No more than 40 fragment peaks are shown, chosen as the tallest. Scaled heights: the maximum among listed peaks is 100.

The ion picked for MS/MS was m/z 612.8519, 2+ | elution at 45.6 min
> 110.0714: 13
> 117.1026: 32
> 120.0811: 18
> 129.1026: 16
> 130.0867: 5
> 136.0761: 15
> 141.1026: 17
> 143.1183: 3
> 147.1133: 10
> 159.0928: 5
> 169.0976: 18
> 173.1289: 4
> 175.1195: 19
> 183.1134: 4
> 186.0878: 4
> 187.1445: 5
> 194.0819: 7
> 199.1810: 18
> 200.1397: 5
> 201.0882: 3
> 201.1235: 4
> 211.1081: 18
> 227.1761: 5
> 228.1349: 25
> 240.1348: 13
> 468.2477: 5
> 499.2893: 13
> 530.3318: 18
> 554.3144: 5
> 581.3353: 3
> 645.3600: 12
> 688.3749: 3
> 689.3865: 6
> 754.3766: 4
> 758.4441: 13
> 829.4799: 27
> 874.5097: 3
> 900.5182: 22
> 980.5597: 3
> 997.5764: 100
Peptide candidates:
1. VQPAALDLIER - 99%
Modifications: none
Molecular formula: C54H93N15O17
Precursor error: +1.5 ppm
Bond coverage: 7 of 10
Neutral mass: 1223.689 Da
Residues whose order the peaks leave open: V1-Q2, L8-E10
Identified fragments:
175.1195	y(1)
530.3318	y(4)
645.3600	y(5)
758.4441	y(6)
829.4799	y(7)
900.5182	y(8)
997.5764	y(9)
499.2893	y(9)^2
228.1349	b(2)
554.3144	y(10)-H2O^2
211.1081	b(2)-NH3
200.1397	a(2)
141.1026	int PA-CO
169.0976	int PA
199.1810	int LI-CO
227.1761	int LI
240.1348	int PAA
468.2477	int PAALD
581.3353	int PAALDL

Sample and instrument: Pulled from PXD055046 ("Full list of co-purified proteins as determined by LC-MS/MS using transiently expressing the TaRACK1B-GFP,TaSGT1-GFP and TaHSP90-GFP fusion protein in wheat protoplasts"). Taxon: Triticum aestivum. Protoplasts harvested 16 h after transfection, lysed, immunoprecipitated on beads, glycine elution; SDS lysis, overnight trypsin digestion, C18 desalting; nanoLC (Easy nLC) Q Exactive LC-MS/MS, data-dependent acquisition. Proteins were cut into peptides with trypsin. Which fragmentation method? HCD.